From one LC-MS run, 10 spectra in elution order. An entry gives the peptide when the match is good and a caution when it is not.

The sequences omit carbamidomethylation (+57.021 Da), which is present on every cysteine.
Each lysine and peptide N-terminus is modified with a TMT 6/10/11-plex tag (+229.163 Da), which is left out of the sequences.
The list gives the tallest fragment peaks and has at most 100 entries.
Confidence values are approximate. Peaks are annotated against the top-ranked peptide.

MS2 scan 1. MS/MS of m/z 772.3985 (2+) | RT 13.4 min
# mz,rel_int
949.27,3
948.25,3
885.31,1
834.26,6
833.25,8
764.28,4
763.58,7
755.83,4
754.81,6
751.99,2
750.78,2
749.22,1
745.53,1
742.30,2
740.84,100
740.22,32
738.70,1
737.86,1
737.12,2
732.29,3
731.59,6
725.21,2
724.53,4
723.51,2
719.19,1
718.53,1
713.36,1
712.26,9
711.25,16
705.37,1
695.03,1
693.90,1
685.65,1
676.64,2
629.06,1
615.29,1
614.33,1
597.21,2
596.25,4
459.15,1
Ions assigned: b3 596.25 | b3 13C 597.21 | b4 711.25 | b4 13C 712.26 | a5 740.22 | y7 833.25 | y8 948.25
Match: TQHN(+0.98)GM(+15.99)NNIIR
Probability correct: 40%
Other possibilities: something unlisted 60%
Observed mass: 1542.782 Da

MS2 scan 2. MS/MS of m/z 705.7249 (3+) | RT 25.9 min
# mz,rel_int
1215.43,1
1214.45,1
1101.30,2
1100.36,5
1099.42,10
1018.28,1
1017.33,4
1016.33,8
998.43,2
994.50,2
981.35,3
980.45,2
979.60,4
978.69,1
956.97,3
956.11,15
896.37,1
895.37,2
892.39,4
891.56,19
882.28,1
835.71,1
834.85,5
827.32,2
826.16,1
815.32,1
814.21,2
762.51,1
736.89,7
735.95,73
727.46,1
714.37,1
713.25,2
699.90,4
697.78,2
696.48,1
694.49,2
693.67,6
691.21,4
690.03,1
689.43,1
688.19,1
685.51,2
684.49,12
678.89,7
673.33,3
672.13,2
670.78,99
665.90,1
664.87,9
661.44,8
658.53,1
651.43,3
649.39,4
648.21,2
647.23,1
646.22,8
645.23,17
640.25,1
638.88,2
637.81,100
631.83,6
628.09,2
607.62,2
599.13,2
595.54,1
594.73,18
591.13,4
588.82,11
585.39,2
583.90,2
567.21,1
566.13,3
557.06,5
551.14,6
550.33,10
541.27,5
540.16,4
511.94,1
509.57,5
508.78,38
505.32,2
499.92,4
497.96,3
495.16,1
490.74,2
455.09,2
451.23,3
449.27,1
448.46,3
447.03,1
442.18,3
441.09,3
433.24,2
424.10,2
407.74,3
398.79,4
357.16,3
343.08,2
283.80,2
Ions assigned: b5(2+) 357.16 | b6(2+) 407.74 | b7(2+) 451.23 | b8(2+) 508.78 | y8(2+) 550.33 | b4 566.13 | b4 13C 567.21 | b13-H2O(3+) 588.82 | b13(3+) 594.73 | b14(3+) 637.81 | y6 645.23 | y6 13C 646.22 | y10(2+) 651.43 | b15(3+) 670.78 | b10(2+) 735.95 | b12(2+) 834.85 | b13(2+) 891.56 | b14(2+) 956.11 | b8 1016.33 | b8 13C 1017.33 | y8 1099.42 | y8 13C 1100.36
Match: GHAAFTSDPKPTIEVS
Probability correct: 99%
Precursor error: +5.4 ppm | Share of listed intensity explained: 68% | Protein: Glutathione reductase, mitochondrial (GSR, P00390) | Organism: Homo sapiens | Observed mass: 2114.153 Da | Termini: one end was not made by the enzyme

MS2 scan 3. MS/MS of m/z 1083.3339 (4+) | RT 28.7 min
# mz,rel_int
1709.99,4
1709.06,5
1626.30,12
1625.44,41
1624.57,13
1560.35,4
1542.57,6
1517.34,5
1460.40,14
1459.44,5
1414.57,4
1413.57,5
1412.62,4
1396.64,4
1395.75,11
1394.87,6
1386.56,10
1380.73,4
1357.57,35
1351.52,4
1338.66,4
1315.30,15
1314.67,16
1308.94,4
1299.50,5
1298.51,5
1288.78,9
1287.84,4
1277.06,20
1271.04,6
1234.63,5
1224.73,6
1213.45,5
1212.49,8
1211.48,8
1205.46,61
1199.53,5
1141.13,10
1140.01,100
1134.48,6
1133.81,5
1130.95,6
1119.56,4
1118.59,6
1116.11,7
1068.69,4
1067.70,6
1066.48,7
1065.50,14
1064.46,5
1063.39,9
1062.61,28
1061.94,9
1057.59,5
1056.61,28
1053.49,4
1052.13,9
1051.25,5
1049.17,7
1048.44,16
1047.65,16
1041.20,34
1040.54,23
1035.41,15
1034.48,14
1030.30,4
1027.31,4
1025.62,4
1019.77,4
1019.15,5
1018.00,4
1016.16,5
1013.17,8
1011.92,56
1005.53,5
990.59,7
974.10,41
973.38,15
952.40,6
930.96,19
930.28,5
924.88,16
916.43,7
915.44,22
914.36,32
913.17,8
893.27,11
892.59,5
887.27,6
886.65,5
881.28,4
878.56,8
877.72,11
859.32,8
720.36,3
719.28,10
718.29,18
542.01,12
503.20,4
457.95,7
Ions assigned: y4 503.20 | y10(2+) 542.01 | y6 718.29 | y6 13C 719.28 | b11(2+) 877.72 | b12(2+) 913.17 | y8 914.36 | y8 13C 915.44 | b23(3+) 973.38 | b14(2+) 1011.92 | b25(3+) 1040.54 | b15(2+) 1047.65 | y10-NH3 1065.50 | y10-NH3 13C 1066.48 | y21(2+) 1118.59 | b17(2+) 1140.01 | y11 1211.48 | b20(2+) 1287.84 | y25(2+) 1288.78 | y12 1298.51 | y12 13C 1299.50 | y35(3+) 1315.30 | y13-NH3 1395.75 | y13-NH3 13C 1396.64 | y13 1412.62 | b23(2+) 1459.44 | b26(2+) 1624.57
Match: RVEIQM(+15.99)PKPAEAPTAPSPAQTLENSEPAPVSQLQSR selected as M+1
Probability correct: 60%
Other possibilities: RVEIQM(+15.99)PKPAEAPTAPSPAQTLEN(+0.98)SEPAPVSQLQSR 20%; something unlisted 20%
The extra dalton could be deamidation or an isotope peak.
Protein: Septin-9 (SEPTIN9, Q9UHD8) | Organism: Homo sapiens | Observed mass: 4329.306 Da (M+1 peak)

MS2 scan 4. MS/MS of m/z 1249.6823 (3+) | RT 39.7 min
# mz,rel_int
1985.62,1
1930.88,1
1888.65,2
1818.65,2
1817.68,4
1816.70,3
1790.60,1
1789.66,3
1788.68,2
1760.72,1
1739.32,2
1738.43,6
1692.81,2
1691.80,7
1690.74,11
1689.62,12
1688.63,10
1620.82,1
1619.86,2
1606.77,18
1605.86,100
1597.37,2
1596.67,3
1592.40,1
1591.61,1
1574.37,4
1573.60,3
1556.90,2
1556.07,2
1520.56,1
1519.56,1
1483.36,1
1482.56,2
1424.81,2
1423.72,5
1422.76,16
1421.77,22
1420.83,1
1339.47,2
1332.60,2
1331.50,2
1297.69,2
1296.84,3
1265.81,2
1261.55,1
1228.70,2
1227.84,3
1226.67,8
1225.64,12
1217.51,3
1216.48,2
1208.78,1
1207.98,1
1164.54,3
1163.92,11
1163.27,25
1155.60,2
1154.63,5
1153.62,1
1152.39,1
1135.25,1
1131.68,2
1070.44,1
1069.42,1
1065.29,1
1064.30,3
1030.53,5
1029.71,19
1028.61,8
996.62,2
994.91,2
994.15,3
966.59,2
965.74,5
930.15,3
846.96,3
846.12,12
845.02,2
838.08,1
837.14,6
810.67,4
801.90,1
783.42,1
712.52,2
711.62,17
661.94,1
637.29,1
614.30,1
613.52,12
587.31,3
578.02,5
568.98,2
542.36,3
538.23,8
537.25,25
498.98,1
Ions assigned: y5 537.25 | y5 13C 538.23 | b7(2+) 542.36 | b1 587.31 | b9(2+) 613.52 | b11(2+) 711.62 | b14(2+) 846.12 | b16(2+) 930.15 | b17(2+) 965.74 | b18(2+) 994.15 | b6 996.62 | b19(2+) 1029.71 | y21(2+) 1064.30 | b8 1154.63 | b8 13C 1155.60 | y23(2+) 1163.27 | y11 1217.51 | b9 1225.64 | b9 13C 1226.67 | b11 1421.77 | b11 13C 1422.76 | b27(2+) 1482.56 | b28(2+) 1556.07 | b29(2+) 1605.86 | y15 1689.62 | y15 13C 1690.74 | b32(2+) 1738.43 | y17 1817.68 | y17 13C 1818.65
Match: KPAAGLSAAPVPTAPAAGAPLM(+15.99)DFGN(+0.98)DFVPPAPR
Probability correct: 55%
Other possibilities: KPAAGLSAAPVPTAPAAGAPLM(+15.99)DFGNDFVPPAPR selected as M+1 25%; something unlisted 20%
The extra dalton could be deamidation or an isotope peak.
Observed mass: 3746.025 Da

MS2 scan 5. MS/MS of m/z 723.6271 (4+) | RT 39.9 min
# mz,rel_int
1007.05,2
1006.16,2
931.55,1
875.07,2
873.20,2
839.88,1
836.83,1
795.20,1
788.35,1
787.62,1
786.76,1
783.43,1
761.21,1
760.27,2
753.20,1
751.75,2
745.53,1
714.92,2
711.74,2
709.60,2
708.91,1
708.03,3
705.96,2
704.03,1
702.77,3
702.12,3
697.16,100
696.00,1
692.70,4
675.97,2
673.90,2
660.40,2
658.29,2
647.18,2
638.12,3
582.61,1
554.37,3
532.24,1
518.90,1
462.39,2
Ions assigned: y11(2+) 554.37 | y8 760.27 | y8 13C 761.21 | y17(2+) 875.07
Match: TCEEH(+15.99)QLCVVAVLPHILDTGAAGR
Probability correct: 70%
Other possibilities: something unlisted 30%
Observed mass: 2890.479 Da

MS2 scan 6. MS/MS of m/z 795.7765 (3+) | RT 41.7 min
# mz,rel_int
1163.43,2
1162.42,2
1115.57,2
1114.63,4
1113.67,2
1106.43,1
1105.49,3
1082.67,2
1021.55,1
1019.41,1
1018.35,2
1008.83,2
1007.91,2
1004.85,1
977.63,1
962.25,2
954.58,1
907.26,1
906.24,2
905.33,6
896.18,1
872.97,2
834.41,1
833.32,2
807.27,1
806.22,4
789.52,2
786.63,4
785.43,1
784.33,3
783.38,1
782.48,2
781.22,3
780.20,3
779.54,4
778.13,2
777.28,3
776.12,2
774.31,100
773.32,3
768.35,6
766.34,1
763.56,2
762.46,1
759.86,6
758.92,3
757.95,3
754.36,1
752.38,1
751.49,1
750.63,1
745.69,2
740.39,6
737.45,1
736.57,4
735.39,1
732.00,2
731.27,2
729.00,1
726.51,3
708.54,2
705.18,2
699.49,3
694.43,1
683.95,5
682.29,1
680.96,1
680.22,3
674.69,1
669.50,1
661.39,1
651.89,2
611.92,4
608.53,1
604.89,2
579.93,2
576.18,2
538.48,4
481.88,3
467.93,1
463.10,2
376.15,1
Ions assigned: y5 576.18 | b8(2+) 683.95 | b9(2+) 740.39 | y7 806.22 | y7 13C 807.27 | y8 905.33 | y8 13C 906.24 | y11 1162.42
Match: KVFELM(+15.99)GSIVTEIACGR selected as M+1
Probability correct: 99%
Share of listed intensity explained: 10% | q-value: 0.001 | Protein: Probable E3 ubiquitin-protein ligase HERC4 (HERC4, Q5GLZ8) | Organism: Homo sapiens | Observed mass: 2384.308 Da (M+1 peak)

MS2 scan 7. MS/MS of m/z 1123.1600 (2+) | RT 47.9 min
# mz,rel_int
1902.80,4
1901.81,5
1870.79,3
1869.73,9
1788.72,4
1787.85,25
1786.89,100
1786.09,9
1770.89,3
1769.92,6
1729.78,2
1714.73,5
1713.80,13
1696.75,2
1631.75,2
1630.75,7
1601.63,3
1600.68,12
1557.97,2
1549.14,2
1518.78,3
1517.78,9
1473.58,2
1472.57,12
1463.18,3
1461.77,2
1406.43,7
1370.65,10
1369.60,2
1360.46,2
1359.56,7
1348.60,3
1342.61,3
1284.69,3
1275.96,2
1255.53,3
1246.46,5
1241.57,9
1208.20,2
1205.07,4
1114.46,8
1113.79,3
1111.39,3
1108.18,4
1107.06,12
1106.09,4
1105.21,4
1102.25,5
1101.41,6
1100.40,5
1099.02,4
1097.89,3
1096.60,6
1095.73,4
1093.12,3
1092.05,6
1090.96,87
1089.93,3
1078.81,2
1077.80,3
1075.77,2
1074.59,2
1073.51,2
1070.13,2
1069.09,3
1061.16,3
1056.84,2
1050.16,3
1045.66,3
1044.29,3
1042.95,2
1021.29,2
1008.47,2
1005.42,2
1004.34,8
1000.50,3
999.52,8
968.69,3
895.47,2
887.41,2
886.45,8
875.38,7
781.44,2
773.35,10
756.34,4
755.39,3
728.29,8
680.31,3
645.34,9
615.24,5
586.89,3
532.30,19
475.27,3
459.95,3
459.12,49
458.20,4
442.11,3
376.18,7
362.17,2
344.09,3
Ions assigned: b1 344.09 | y1 376.18 | b2-NH3 442.11 | y2-NH3 458.20 | b2 459.12 | b2 13C 459.95 | y2 475.27 | y3 532.30 | b4 615.24 | y4 645.34 | b5 728.29 | y5-H2O 755.39 | y5-NH3 756.34 | y5 773.35 | b6 875.38 | y6 886.45 | y6 13C 887.41 | y7 999.52 | y7 13C 1000.50 | b7 1004.34 | b7 13C 1005.42 | b8-H2O 1100.40 | b8-NH3 1101.41 | b8-NH3 13C 1102.25 | y9 1241.57 | b9 1246.46 | b10-NH3 1342.61 | b10 1359.56 | b10 13C 1360.46 | y10 1370.65 | b11 1472.57 | b11 13C 1473.58 | y11 1517.78 | y11 13C 1518.78 | b12 1600.68 | b12 13C 1601.63 | y12 1630.75 | y12 13C 1631.75 | b13-NH3 1696.75 | b13 1713.80 | b13 13C 1714.73 | y14-NH3 1769.92 | y14 1786.89 | y14 13C 1787.85 | b15 1869.73 | b15 13C 1870.79
Match: NN(+0.98)GVLFENQLLQIGVK
Probability correct: 95%
Precursor error: +7.6 ppm | Share of listed intensity explained: 62% | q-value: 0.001 | Protein: AP-2 complex subunit alpha-1 (AP2A1, O95782) | Organism: Homo sapiens | Observed mass: 2244.305 Da

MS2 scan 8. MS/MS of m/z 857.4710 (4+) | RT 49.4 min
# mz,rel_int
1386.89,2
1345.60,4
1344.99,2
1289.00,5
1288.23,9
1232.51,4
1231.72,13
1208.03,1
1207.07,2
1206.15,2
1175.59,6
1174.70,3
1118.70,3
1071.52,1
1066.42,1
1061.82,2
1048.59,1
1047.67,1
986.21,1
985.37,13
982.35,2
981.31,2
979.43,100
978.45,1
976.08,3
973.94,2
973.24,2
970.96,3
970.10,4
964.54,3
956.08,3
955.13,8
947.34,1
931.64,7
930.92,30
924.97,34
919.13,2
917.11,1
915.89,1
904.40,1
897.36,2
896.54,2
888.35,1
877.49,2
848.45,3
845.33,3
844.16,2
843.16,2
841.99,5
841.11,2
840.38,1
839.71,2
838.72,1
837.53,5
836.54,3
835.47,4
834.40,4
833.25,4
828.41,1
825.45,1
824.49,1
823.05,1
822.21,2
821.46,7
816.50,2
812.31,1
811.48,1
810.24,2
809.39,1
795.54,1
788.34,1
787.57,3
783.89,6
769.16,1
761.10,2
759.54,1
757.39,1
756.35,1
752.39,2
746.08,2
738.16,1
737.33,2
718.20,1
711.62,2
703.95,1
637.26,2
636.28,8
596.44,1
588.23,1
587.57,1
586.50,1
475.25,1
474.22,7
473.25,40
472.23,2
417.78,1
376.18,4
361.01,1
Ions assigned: y1 376.18 | y2 473.25 | y2 13C 474.22 | y3 636.28 | y3 13C 637.26 | y5-NH3 834.40 | y12(2+) 837.53 | b15(2+) 955.13 | y6 964.54 | y18(2+) 1174.70 | b20(2+) 1231.72 | b21(2+) 1288.23
Match: YFAEALGPLQSFQARPDDLLINTYPK selected as M+1
Probability correct: 80%
Other possibilities: something unlisted 20%
Observed mass: 3425.855 Da (M+1 peak)

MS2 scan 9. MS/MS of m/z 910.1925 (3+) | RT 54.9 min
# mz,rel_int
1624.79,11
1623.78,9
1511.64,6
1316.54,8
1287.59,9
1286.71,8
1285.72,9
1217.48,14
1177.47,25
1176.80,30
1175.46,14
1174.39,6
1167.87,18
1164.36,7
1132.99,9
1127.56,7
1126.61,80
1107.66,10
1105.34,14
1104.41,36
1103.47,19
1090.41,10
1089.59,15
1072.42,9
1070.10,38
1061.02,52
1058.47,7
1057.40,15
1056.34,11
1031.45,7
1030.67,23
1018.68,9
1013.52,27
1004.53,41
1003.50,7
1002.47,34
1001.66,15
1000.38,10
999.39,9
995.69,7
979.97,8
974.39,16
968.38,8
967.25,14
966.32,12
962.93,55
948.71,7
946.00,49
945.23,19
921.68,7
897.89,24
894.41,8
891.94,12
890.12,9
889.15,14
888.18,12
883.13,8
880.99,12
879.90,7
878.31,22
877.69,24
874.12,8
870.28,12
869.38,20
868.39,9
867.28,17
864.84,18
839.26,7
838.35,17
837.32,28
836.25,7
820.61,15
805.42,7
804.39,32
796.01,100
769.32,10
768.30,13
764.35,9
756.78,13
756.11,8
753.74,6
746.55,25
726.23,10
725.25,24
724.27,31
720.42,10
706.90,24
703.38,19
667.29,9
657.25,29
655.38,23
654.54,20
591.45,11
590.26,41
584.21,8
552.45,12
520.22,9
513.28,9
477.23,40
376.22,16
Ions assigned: y1 376.22 | y2 477.23 | y3 590.26 | y3 13C 591.45 | b8(2+) 657.25 | y4 703.38 | b9(2+) 706.90 | y5 804.39 | y5 13C 805.42 | b11(2+) or y13-H2O(2+) 820.61 | b5 869.38 | b5 13C 870.28 | b12(2+) 878.31 | b14(2+) 962.93 | y7 974.39 | y15(2+) or b15-H2O(2+) 1004.53 | b15(2+) 1013.52 | b16-H2O(2+) 1061.02 | b16(2+) 1070.10 | y16(2+) or y8-NH3 1072.42 | y8 1089.59 | y8 13C 1090.41 | b17(2+) 1126.61 | y9 1217.48 | y10 1316.54 | b10 1511.64
Match: QLNHFW(+15.99)EIVVQDGITLITK
Probability correct: 55%
Other possibilities: something unlisted 45%
Observed mass: 2727.556 Da

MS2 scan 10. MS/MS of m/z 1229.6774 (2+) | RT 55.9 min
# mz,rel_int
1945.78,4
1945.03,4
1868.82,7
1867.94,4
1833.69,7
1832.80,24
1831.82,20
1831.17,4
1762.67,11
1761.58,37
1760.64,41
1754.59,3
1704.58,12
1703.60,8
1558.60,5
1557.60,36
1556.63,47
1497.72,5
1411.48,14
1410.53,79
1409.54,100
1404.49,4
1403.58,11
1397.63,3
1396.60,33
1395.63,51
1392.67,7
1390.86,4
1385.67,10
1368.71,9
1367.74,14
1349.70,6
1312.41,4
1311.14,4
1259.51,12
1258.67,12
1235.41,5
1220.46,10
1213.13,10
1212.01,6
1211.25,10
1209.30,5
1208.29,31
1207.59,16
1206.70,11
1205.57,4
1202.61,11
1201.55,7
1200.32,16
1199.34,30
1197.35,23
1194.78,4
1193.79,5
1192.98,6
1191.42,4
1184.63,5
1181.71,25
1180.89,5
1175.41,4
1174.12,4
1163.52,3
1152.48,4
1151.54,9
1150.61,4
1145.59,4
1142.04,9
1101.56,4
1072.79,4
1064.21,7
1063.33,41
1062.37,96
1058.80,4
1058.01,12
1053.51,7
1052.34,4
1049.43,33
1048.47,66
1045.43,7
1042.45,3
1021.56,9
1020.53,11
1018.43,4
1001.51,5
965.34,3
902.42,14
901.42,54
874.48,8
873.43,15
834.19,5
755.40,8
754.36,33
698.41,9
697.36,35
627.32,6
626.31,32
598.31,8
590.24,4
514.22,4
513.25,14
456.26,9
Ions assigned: b2 456.26 | b3 513.25 | b3 13C 514.22 | y5 590.24 | a4 598.31 | b4 626.31 | b4 13C 627.32 | b5 697.36 | b5 13C 698.41 | b6 754.36 | b6 13C 755.40 | y7 834.19 | a7 873.43 | b7 901.42 | b7 13C 902.42 | y8 965.34 | y18(2+) 1001.51 | a8 1020.53 | y9-NH3 1045.43 | b8 1048.47 | b8 13C 1049.43 | y19(2+) 1058.01 | y9 1062.37 | y9 13C 1063.33 | b19(2+) 1142.04 | b9 1145.59 | y10 1199.34 | y10 13C 1200.32 | b10 1258.67 | b10 13C 1259.51 | a11 1367.74 | b11 1395.63 | b11 13C 1396.60 | y12 1409.54 | y12 13C 1410.53 | y13 1556.63 | y13 13C 1557.60 | y14 1703.60 | y15 1760.64 | y15 13C 1761.58 | y16 1831.82 | y16 13C 1832.80 | b15 1867.94
Match: LLGLAGFFPLHPMMITNAER selected as M+1
Probability correct: 99%
Share of listed intensity explained: 72% | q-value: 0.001 | Protein: Small ribosomal subunit protein bS16m (MRPS16, Q9Y3D3) | Organism: Homo sapiens | Observed mass: 2457.340 Da (M+1 peak)

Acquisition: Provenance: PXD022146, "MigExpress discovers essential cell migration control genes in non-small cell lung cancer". Sample: Homo sapiens. Urea lysis, in-solution tryptic digestion, SepPAK cleanup, TMT10plex labelling, trimodal mixed-mode fractionation into 32 fractions; DDA multi-notch MS3 on Orbitrap Fusion Lumos, 1 h gradient per fraction. Experimental condition: material: cultured cells (cell lysate); medium: RPMI with 10% FBS. Enzymatic digestion was performed using trypsin. How were the spectra acquired? On Orbitrap Fusion Lumos, using CID. Expect fragment mass errors of up to 0.5 m/z.